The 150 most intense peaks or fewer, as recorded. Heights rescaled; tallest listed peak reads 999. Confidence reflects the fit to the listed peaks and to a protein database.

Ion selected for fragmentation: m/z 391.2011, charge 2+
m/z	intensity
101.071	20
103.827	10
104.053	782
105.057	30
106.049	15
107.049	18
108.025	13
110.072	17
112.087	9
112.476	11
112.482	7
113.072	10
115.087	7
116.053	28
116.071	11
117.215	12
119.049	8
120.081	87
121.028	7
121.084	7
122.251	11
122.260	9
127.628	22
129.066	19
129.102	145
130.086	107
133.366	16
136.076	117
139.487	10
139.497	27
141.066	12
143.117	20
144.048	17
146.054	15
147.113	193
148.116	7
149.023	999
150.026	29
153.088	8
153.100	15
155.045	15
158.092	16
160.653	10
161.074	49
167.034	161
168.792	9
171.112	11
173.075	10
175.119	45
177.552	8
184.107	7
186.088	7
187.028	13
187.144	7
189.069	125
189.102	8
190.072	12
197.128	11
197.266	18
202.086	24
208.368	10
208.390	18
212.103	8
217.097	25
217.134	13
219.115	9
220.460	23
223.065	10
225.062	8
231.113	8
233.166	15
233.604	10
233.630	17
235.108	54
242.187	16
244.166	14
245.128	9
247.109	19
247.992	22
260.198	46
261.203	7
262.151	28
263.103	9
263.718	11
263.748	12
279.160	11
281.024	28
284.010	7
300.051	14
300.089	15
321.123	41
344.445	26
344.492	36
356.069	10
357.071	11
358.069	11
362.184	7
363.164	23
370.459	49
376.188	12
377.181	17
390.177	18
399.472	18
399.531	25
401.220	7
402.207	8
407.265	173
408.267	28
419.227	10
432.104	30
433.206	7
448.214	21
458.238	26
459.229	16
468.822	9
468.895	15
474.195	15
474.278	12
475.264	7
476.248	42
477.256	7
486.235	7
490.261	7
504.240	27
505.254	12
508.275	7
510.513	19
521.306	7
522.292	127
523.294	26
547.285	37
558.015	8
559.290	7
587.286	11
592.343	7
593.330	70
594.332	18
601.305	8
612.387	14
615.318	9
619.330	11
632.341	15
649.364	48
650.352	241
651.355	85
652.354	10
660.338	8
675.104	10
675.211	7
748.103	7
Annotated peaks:
  101.071 internal GA-CO
  104.053 immonium M
  105.057 immonium M 13C
  120.081 immonium F
  121.084 immonium F 13C
  129.066 internal GA
  129.102 y_1-H2O
  130.086 y_1-NH3
  147.113 y_1
  148.116 y_1 13C
  161.074 a_2
  189.069 b_2
  190.072 b_2 13C
  235.108 internal N(deam)F-CO
  242.187 y_2-H2O
  260.198 y_2
  261.203 y_2 13C
  263.103 internal N(deam)F
  376.188 internal N(deam)FL
  407.265 y_3
  408.267 y_3 13C
  522.292 y_4
  523.294 y_4 13C
  593.330 y_5
  594.332 y_5 13C
  650.352 y_6
  651.355 y_6 13C
  652.354 y_6 13C2
Candidate: MGAN(deam)FLK
How sure: confident, 99%
Formula: C35H56N8O10S; Monoisotopic mass: 780.3840 Da; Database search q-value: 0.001; Precursor neutral mass: 780.388 Da; Stretches of unproven order: none

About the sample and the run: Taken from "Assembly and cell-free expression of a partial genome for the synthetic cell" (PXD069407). A multicistronic plasmid carrying several genes relevant to a synthetic cell, forming a partial minimal genome, was expressed in the recombinant PURE cell-free system. Sample details: material: cell-free expression reaction (PURE system); time: 16 h at 37 °C; extract: tryptic digest. Digestion: trypsin. Mass spectrometer used: Q Exactive.